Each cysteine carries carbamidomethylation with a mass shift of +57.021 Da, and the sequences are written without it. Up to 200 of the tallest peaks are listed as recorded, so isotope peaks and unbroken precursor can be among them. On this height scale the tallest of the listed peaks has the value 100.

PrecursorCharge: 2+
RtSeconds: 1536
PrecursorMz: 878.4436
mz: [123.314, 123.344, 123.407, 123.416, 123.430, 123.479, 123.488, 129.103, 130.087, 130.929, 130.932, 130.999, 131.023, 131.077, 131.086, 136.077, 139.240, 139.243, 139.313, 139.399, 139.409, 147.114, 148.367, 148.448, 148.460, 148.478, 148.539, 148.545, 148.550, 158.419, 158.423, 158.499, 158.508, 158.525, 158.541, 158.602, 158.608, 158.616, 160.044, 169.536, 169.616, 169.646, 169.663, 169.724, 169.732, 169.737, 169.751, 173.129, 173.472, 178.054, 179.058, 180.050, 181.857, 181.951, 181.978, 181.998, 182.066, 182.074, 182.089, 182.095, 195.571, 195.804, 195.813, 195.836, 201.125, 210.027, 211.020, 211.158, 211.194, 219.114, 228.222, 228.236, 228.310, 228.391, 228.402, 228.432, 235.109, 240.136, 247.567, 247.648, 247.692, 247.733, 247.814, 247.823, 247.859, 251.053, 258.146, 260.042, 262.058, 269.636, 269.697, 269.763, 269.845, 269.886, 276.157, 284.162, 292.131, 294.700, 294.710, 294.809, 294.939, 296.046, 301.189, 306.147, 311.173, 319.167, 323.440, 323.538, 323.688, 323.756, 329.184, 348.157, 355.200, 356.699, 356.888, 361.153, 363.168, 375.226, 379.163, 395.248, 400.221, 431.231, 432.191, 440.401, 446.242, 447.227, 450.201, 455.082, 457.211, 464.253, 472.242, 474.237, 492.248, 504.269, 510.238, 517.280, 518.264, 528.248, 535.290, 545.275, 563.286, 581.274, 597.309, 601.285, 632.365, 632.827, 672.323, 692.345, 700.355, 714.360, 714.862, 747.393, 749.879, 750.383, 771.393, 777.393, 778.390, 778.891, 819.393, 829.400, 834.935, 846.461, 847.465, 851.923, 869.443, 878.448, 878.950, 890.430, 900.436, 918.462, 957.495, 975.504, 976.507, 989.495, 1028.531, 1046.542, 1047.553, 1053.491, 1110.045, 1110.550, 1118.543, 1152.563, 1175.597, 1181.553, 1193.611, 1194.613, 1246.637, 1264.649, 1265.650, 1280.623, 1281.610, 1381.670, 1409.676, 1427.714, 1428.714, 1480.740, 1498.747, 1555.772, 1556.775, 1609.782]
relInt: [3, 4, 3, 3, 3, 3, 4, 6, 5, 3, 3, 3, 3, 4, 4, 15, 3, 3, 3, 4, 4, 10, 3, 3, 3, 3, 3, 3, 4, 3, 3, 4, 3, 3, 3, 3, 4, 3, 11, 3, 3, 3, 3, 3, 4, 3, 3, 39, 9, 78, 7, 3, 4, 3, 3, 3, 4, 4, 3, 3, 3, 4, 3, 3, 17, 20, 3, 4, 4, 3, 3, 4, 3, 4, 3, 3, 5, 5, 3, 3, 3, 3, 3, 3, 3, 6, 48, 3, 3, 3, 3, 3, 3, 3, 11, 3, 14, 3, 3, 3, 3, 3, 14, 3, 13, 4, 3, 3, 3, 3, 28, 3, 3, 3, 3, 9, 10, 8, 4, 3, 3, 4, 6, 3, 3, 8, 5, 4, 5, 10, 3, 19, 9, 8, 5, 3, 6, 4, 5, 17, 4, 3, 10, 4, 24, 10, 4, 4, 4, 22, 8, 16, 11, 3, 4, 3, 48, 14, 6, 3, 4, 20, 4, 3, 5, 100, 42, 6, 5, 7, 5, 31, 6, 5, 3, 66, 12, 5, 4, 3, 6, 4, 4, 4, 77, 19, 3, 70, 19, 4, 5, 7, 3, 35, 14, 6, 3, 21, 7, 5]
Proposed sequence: SIGAYAFAEVDKEVEK, almost certain
Molecular formula: C79H122N18O27; Calculated monoisotopic mass: 1754.8727 Da; Precursor mass error: -0.0 ppm; Share of listed intensity explained: 65%; Bond coverage: 15 of 15; Species: Kuenenia stuttgartiensis; Specificity: one end was not made by the enzyme; Order not shown by the fragments: none
Assigned peaks:
129.103 → y1-H2O
130.087 → y1-NH3
136.077 → imm. Y
147.114 → y1
173.129 → a2
201.125 → b2
219.114 → AF internal
235.109 → AY internal
240.136 → b3-H2O
258.146 → b3
276.157 → y2
292.131 → GAY internal
301.189 → a4
306.147 → AYA internal
311.173 → b4-H2O
329.184 → b4
348.157 → FAE internal
363.168 → GAYA internal
375.226 → y3
447.227 → FAEV internal
464.253 → a5
472.242 → EVDK internal
474.237 → b5-H2O
492.248 → b5
504.269 → y4
535.290 → a6
545.275 → b6-H2O
563.286 → b6
597.309 → y10^2+
632.365 → y5
632.827 → y11^2+
692.345 → b7-H2O
714.360 → y12^2+
714.862 → y12^2+ 13C
747.393 → y6
749.879 → y13^2+
750.383 → y13^2+ 13C
778.390 → y14^2+
778.891 → y14^2+ 13C
834.935 → y15^2+
846.461 → y7
847.465 → y7 13C
869.443 → p-H2O^2+
878.448 → p^2+
878.950 → p^2+ 13C
957.495 → y8-H2O
975.504 → y8
976.507 → y8 13C
1028.531 → y9-H2O
1046.542 → y9
1047.553 → y9 13C
1175.597 → y10-H2O
1193.611 → y10
1194.613 → y10 13C
1246.637 → y11-H2O
1264.649 → y11
1265.650 → y11 13C
1381.670 → b13
1427.714 → y12
1428.714 → y12 13C
1480.740 → b14
1498.747 → y13
1555.772 → y14
1556.775 → y14 13C
1609.782 → b15

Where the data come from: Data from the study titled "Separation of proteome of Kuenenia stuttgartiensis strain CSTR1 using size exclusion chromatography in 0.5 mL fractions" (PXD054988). The sample derives from Candidatus Kuenenia stuttgartensis. Conditions of this sample: run type: fraction series; strain: CSTR1; material: cell extract; extract: size exclusion fraction F17 (0.5 mL); fraction: F17. Protease: trypsin. Instrument: Orbitrap Fusion (fragmentation by HCD).